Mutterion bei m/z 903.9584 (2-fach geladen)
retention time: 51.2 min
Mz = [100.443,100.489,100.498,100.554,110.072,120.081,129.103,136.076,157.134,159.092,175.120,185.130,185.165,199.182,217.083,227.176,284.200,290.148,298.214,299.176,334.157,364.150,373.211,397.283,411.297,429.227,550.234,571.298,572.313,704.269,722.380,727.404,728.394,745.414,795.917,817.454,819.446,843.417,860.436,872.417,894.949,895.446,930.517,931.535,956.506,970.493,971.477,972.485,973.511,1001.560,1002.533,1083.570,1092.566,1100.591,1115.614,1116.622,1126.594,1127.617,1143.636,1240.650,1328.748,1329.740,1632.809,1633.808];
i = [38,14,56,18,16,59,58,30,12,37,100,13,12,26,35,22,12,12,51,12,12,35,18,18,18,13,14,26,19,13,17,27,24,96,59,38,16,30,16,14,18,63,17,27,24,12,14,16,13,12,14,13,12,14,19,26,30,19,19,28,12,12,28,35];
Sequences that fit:
1. SEFWNGLLDWIRDR	99%
Mods: none
Molecular formula: C83H119N23O23
Calculated mass: 1805.8849 Da
Share of listed intensity explained: 58%
Backbone bonds with an ion: 9 of 13
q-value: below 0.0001
Source protein: Cytokinin riboside 5'-monophosphate phosphoribohydrolase (DVU_1529, Q72BV5)
Position in protein: 171-184
Organism: Nitratidesulfovibrio vulgaris
Precursor neutral mass: 1805.902 Da
Order not fixed by the main ion series: S1-E2, G6-L7, W10-R12
Peaks accounted for:
| m/z | ion |
|---|---|
| 175.12 | y1 |
| 290.15 | y2 |
| 745.41 | y5 |
| 860.44 | y6 |
| 973.51 | y7 |
| 1143.64 | y9 |
| 572.31 | y9^2+ |
| 722.38 | y11^2+ |
| 795.92 | y12^2+ |
| 217.08 | b2 |
| 364.15 | b3 |
| 550.23 | b4 |
| 1632.81 | b13 |
| 429.23 | y3-NH3 |
| 727.40 | y5-H2O |
| 728.39 | y5-NH3 |
| 843.42 | y6-NH3 |
| 956.51 | y7-NH3 |
| 1126.59 | y9-NH3 |
| 1240.65 | y10-NH3 |
| 704.27 | b6-NH3 |
| 894.95 | precursor-H2O^2+ |
| 895.45 | precursor-NH3^2+ |
| 199.18 | int. LL-CO |
| 227.18 | int. LL |
| 284.20 | int. GLL |
| 334.16 | int. FW |
| 571.30 | int. DWIR |
| 120.08 | F immonium |
| 159.09 | W immonium |
| 1633.81 | b13 isotope |

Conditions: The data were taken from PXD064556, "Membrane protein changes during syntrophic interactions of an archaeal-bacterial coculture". Species in the dataset: Nitratidesulfovibrio vulgaris str. Hildenborough and Methanococcus maripaludis S2. Experimental condition: material: whole cells; medium: CCMA medium, anaerobic, 37 °C; time: stationary phase. The protein sample was treated with trypsin for digestion. MS2 spectra: HCD, acquired on Orbitrap Exploris 480.